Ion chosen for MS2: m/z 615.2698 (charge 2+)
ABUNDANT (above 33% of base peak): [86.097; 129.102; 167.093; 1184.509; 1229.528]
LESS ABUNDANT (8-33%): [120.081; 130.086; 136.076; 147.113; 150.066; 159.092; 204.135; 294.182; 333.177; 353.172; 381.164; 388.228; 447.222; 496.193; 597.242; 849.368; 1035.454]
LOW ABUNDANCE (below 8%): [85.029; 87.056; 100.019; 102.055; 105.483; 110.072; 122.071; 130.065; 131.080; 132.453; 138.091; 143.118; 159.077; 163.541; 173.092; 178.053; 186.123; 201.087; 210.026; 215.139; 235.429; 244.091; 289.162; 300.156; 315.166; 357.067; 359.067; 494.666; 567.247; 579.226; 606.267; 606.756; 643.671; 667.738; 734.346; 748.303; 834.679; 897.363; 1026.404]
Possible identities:
- [+57.0215]-HWDTWNEGK, tentative, 55%
- H[+57.0215]WDTWNEGK, speculative, 30%
Peak identities (best match): immonium N at 87.056, immonium E at 102.055, immonium H at 110.072, y1-H2O at 129.102, y1-NH3 at 130.086, y1 at 147.113, immonium W at 159.092, a1 at 167.093, y2-H2O at 186.123, y2 at 204.135, int. NE at 244.091, y3-H2O at 315.166, y3 at 333.177, a2 at 353.172, b2 at 381.164, y4 at 447.222, b3 at 496.193, b4-H2O at 579.226, b4 at 597.242, precursor-H2O^2 at 606.267, precursor-NH3^2 at 606.756, y6 at 734.346, y7 at 849.368, b6 at 897.363, b7 at 1026.404, y8 at 1035.454, precursor at 1229.528

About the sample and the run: Organism of origin: Flavobacterium johnsoniae. The sample: strain: CJ1827 (streptomycin-resistant derivative of ATCC 17061); material: cell lysate; medium: Casitone Yeast Extract (CYE); extract: anti-GFP co-immunoprecipitation after DSSO cross-linking. Cleavage enzyme: trypsin. Tandem mass spectra were obtained on Q Exactive Plus. The software merged each recognised isotope cluster into one peak at charge 1.